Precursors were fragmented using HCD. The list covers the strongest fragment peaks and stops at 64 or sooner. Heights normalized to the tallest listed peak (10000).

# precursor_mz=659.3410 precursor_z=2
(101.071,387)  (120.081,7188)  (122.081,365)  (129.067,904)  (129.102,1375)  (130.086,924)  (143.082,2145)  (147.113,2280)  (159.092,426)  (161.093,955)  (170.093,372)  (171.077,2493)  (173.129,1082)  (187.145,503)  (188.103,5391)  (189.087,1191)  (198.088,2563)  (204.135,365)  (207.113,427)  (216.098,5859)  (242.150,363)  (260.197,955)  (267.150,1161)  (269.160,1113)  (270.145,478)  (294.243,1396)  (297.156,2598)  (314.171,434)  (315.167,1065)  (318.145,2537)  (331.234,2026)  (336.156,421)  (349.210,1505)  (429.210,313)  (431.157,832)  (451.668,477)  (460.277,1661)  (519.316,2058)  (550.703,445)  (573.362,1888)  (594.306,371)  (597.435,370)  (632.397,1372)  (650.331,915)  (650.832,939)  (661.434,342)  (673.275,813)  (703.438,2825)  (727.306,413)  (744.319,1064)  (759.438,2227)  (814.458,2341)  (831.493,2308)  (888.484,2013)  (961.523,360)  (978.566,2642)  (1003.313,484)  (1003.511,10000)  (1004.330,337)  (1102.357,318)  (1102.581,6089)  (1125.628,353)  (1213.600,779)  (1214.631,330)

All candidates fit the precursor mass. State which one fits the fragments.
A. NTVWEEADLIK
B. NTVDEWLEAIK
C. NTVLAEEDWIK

B, i.e. NTVDEWLEAIK.

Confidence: almost certain, 99%
Matched peaks: {"y8": 1003.511, "y9": 1102.581, "b2": 216.098, "a2": 188.103, "b3-H2O": 297.156, "b2-H2O": 198.088, "y1": 147.113, "y6": 759.438, "y3": 331.234, "y7": 888.484, "y5": 573.362, "y4": 460.277, "y1-H2O": 129.102, "b3": 315.167, "y2": 260.197, "prec-NH3++": 650.832, "y1-NH3": 130.086, "prec-H2O++": 650.331, "DEW internal": 431.157, "LEA internal": 314.171, "immonium W": 159.092, "b6-H2O": 727.306}